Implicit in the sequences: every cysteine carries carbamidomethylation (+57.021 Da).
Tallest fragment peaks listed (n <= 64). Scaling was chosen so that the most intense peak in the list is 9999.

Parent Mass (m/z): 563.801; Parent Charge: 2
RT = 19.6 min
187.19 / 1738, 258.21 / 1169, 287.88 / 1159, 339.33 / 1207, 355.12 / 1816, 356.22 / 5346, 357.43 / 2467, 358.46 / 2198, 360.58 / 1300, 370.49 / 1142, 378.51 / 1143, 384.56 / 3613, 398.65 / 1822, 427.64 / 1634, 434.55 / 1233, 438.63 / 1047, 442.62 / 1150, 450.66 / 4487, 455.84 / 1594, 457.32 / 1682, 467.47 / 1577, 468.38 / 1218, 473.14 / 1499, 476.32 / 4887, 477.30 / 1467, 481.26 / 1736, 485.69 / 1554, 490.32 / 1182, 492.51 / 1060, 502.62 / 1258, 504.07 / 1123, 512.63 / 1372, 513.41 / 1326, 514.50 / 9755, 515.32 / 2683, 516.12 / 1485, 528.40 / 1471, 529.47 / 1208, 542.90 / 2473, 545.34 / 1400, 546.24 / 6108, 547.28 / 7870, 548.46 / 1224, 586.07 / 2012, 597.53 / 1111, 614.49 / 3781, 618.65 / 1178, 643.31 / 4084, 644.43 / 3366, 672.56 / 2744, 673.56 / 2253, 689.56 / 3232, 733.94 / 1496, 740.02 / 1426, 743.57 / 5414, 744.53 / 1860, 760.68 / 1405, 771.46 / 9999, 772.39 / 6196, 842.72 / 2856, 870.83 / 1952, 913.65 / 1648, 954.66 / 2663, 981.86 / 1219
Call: AAAAVAYAYQK
Match confidence: 0.90
Share of listed intensity explained: 14% | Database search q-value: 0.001 | Species: Streptomyces lividans | Observed mass: 1125.587 Da | Order not shown by the fragments: Y9-K11
Annotated peaks:
| m/z | ion |
|---|---|
| 384.56 | b5 |
| 618.65 | b7 |
| 672.56 | y5 |
| 689.56 | b8 |
| 743.57 | y6 |
| 744.53 | y6 isotope |
| 842.72 | y7 |
| 913.65 | y8 |

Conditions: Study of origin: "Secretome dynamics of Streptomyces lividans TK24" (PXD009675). Species: Streptomyces lividans TK24. The study follows how the secreted proteome of Streptomyces lividans TK24 changes with growth medium and growth phase. Cultures were grown in minimal medium, minimal medium with casamino acids, nutrient broth or phage medium. Culture supernatants were sampled in mid-log, late-log and stationary phase, with biological replicates. The sample: strain: TK24; material: culture supernatant (secretome); medium: minimal medium; time: late-log exponential phase; method: in-solution digestion. The digest was prepared with trypsin. Fragmentation type: CID. MS2 resolution: low (0.5 m/z tolerance).